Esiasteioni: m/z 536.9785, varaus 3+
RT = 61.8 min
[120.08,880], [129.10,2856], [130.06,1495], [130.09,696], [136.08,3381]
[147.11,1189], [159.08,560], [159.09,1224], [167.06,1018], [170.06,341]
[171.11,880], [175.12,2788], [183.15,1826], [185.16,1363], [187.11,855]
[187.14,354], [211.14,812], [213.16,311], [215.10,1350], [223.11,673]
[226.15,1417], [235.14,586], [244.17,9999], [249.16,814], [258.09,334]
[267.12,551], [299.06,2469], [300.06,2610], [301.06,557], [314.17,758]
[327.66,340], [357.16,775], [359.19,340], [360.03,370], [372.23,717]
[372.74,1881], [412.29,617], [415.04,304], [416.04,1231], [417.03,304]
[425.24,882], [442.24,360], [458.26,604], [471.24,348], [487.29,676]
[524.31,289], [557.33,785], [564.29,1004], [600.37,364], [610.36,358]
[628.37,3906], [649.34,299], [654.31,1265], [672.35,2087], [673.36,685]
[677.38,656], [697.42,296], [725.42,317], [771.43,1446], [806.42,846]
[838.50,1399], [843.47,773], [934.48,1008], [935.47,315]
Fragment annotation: 147.11 [y1]; 244.17 [y2]; 359.19 [y3]; 458.26 [y4]; 557.33 [y5]; 672.35 [y6]; 771.43 [y7]; 412.29 [b4]; 628.37 [b6]; 725.42 [b7]; 838.50 [b8]; 129.10 [y1-H2O]; 130.09 [y1-NH3]; 226.15 [y2-H2O]; 211.14 [b2-NH3]; 610.36 [b6-H2O]; 600.37 [a6]; 697.42 [a7]; 314.17 [internal VDV]; 425.24 [internal PLVD]; 524.31 [internal PLVDV]
Peptide: KVAISEPLVDVVDPK (confident, 99%)
Modifications: none | Calculated monoisotopic mass: 1607.9134 Da | Matched intensity: 43% | From protein: type I protein arginine methyltransferase (DPMN_001207, A0A9D4MKI6) | Protein positions: 208-222 | Species: Dreissena polymorpha | Precursor neutral mass: 1607.914 Da

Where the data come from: The sample was sourced from Dreissena polymorpha. Proteolysis was carried out with trypsin. Data acquired on Q Exactive HF.